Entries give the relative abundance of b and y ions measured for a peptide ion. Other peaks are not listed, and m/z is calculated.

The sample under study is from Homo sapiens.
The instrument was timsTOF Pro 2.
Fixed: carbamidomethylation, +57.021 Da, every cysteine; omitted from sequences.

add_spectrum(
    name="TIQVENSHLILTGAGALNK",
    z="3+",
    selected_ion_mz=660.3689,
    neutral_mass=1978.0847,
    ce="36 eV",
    msms={882.984: (100, "y17++"), 630.357: (90, "y7"), 818.954: (84, "y16++"), 844.489: (65, "y9"), 769.420: (60, "y15++"), 502.298: (59, "y5"), 261.156: (58, "y2"), 957.573: (58, "y10"), 647.878: (40, "y13++"), 568.309: (39, "b10++"), 315.682: (37, "y7++"), 366.206: (35, "y8++"), 859.975: (34, "b17++"), 1070.657: (34, "y11"), 704.899: (33, "y14++"), 445.277: (30, "y4"), 604.362: (29, "y12++"), 624.851: (29, "b11++"), 573.336: (26, "y6"), 511.767: (25, "b9++"), 442.266: (23, "b4"), 343.198: (22, "b3"), 909.442: (22, "b8"), 703.886: (21, "b13++"), 739.404: (21, "b14++"), 1022.527: (20, "b9"), 939.526: (19, "y18++"), 731.405: (16, "y8"), 1207.716: (15, "y12"), 1135.611: (15, "b10")}
)

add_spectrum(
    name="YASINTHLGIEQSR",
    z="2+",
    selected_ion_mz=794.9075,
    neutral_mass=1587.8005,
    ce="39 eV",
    msms={322.140: (100, "b3"), 519.252: (58, "y4"), 802.442: (57, "y7"), 900.457: (39, "b8"), 1154.591: (39, "y10"), 957.479: (37, "b9"), 689.358: (34, "y6")}
)

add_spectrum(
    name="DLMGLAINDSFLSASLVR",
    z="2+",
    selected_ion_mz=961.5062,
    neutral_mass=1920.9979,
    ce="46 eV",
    msms={979.557: (100, "y9"), 417.180: (80, "b4"), 601.301: (64, "b6"), 530.264: (58, "b5"), 828.428: (55, "b8"), 714.385: (54, "b7"), 474.303: (47, "y4"), 1094.584: (47, "y10"), 387.271: (47, "y3"), 545.341: (47, "y5"), 1208.627: (45, "y11"), 892.525: (43, "y8"), 360.159: (43, "b3"), 632.373: (33, "y6"), 745.457: (33, "y7"), 1321.711: (29, "y12"), 943.455: (19, "b9"), 1392.748: (13, "y13"), 1505.832: (5, "y14")}
)

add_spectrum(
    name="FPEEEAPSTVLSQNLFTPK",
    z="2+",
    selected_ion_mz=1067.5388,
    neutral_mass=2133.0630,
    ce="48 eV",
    msms={887.378: (100, "b8"), 703.293: (89, "b6"), 244.166: (86, "y2"), 345.213: (82, "y3"), 632.256: (77, "b5"), 1047.583: (73, "y9"), 492.282: (72, "y4"), 988.426: (72, "b9"), 503.214: (68, "b4"), 1431.784: (64, "y13"), 1200.578: (62, "b11"), 719.409: (61, "y6"), 374.171: (58, "b3"), 934.499: (56, "y8"), 1287.610: (51, "b12"), 1146.652: (38, "y10"), 1247.699: (36, "y11")}
)

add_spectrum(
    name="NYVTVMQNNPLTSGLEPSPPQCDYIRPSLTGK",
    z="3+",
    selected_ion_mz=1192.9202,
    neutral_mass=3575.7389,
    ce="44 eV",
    msms={478.230: (100, "b4"), 1152.070: (84, "y21++"), 816.414: (63, "y14++"), 972.978: (58, "y17++"), 908.457: (51, "y16++"), 278.114: (45, "b2"), 708.339: (42, "b6"), 1500.731: (40, "y27++"), 1375.667: (36, "b12"), 377.182: (35, "b3"), 602.351: (26, "y6"), 1064.483: (21, "b9")}
)

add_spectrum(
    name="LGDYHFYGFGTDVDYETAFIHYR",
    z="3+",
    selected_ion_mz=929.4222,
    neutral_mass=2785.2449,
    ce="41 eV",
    msms={733.330: (100, "b6"), 806.431: (98, "y6"), 629.780: (91, "b11++"), 736.828: (87, "b13++"), 815.381: (83, "y13++"), 687.293: (83, "b12++"), 1373.580: (79, "b12"), 475.241: (78, "y3"), 588.325: (77, "y4"), 657.809: (73, "y10++"), 1036.521: (73, "y8"), 1157.505: (72, "b10"), 600.296: (68, "y9++"), 940.394: (68, "b16++"), 735.394: (67, "y5"), 1026.437: (67, "b18++"), 1100.484: (66, "b9"), 843.892: (56, "y14++"), 707.344: (43, "y11++"), 953.415: (43, "b8"), 896.394: (41, "b7"), 1314.611: (39, "y10"), 907.478: (33, "y7"), 1199.584: (33, "y9"), 586.262: (29, "b5")}
)

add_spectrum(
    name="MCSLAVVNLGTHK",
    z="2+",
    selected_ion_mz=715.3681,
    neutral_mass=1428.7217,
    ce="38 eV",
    msms={292.078: (100, "b2"), 662.300: (97, "b6"), 867.505: (85, "y8"), 938.542: (83, "y9"), 1138.658: (76, "y11"), 1298.688: (71, "y12"), 768.436: (67, "y7"), 563.232: (63, "b5"), 442.241: (57, "y4"), 761.368: (51, "b7"), 492.194: (50, "b4"), 379.110: (45, "b3"), 1051.626: (45, "y10"), 669.368: (20, "y6")}
)

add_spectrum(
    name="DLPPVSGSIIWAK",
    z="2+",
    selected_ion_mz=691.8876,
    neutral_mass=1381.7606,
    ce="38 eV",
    msms={404.229: (100, "y3"), 774.451: (79, "y7"), 861.483: (78, "y8"), 960.551: (65, "y9"), 1057.604: (63, "y10"), 1154.657: (58, "y11"), 517.313: (52, "y4"), 326.171: (32, "b3"), 1236.662: (24, "b12")}
)

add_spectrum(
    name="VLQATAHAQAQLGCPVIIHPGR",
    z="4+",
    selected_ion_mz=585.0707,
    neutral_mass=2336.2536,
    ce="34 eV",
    msms={329.193: (100, "y3"), 888.541: (80, "y8"), 692.420: (68, "y6"), 579.336: (50, "y5"), 560.299: (49, "b11++"), 553.300: (42, "y10++"), 773.420: (39, "y14++"), 444.774: (38, "y8++"), 466.252: (36, "y4"), 412.255: (34, "b4"), 991.532: (33, "b10"), 920.495: (30, "b9"), 1218.678: (29, "y11"), 524.790: (29, "y9++"), 1105.594: (29, "y10"), 792.436: (23, "b8"), 341.218: (23, "b3"), 1119.600: (20, "y21++"), 791.489: (19, "y7"), 709.390: (18, "y13++"), 1048.572: (13, "y9")}
)

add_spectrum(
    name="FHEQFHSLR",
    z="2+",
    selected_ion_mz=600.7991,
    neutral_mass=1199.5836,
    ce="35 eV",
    msms={285.135: (100, "b2"), 375.235: (84, "y3"), 288.203: (76, "y2"), 787.421: (67, "y6"), 512.294: (63, "y4"), 916.464: (63, "y7"), 689.304: (54, "b5"), 1053.522: (49, "y8"), 659.362: (41, "y5"), 542.236: (33, "b4"), 414.177: (27, "b3")}
)

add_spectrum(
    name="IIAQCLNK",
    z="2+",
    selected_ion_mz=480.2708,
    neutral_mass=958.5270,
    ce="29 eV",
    msms={733.366: (100, "y6"), 846.450: (88, "y7"), 662.329: (55, "y5"), 586.302: (49, "b5"), 374.240: (39, "y3"), 534.270: (37, "y4")}
)

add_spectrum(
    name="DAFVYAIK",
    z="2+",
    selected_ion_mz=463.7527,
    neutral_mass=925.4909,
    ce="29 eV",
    msms={260.197: (100, "y2"), 740.434: (98, "y6"), 494.297: (92, "y4"), 593.366: (90, "y5"), 334.140: (67, "b3"), 331.234: (59, "y3")}
)

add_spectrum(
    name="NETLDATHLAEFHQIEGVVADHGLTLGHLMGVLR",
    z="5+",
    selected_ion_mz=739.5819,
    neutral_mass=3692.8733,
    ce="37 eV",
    msms={688.417: (100, "y6"), 844.967: (96, "y16++"), 702.401: (82, "y13++"), 633.871: (79, "y12++"), 444.293: (78, "y4"), 825.476: (67, "y7"), 923.012: (63, "y18++"), 995.582: (62, "y9"), 882.498: (60, "y8"), 244.093: (59, "b2"), 740.347: (59, "b13++"), 1003.484: (55, "b18++"), 1044.075: (54, "y20++"), 759.914: (53, "y14++"), 413.242: (51, "y7++"), 894.501: (50, "y17++"), 598.283: (47, "b11++"), 1108.104: (45, "y21++"), 548.818: (42, "y10++"), 575.333: (42, "y5"), 1096.630: (40, "y10"), 441.753: (39, "y8++"), 344.712: (38, "y6++"), 795.433: (36, "y15++"), 1406.750: (35, "y26++"), 345.140: (34, "b3"), 458.225: (34, "b4"), 644.289: (34, "b6"), 1053.019: (34, "b19++"), 573.251: (33, "b5"), 605.360: (33, "y11++"), 745.336: (33, "b7"), 987.533: (31, "y19++"), 804.376: (30, "b14++"), 1195.559: (29, "b11"), 1314.689: (28, "y24++"), 925.439: (24, "b16++"), 1342.627: (24, "b12"), 1066.516: (22, "b10"), 387.271: (21, "y3"), 882.395: (21, "b8"), 995.479: (17, "b9"), 1266.735: (11, "y12"), 1589.858: (11, "y15")}
)

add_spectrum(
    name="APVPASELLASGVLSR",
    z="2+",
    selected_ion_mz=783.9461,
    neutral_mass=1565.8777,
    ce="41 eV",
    msms={1299.727: (100, "y13"), 802.478: (87, "y8"), 689.394: (63, "y7"), 1131.637: (45, "y11"), 915.562: (40, "y9"), 618.357: (30, "y6"), 1202.674: (25, "y12"), 531.325: (22, "y5"), 765.414: (20, "b8"), 268.166: (18, "b3"), 1044.605: (17, "y10"), 878.498: (10, "b9"), 375.235: (10, "y3"), 436.255: (9, "b5"), 365.218: (8, "b4"), 652.330: (8, "b7"), 949.535: (7, "b10"), 523.287: (6, "b6"), 1398.795: (5, "y14"), 1036.567: (4, "b11"), 474.303: (2, "y4"), 1392.773: (2, "b15"), 1495.848: (2, "y15"), 1305.741: (2, "b14"), 1093.589: (1, "b12"), 1192.657: (1, "b13"), 262.151: (1, "y2")}
)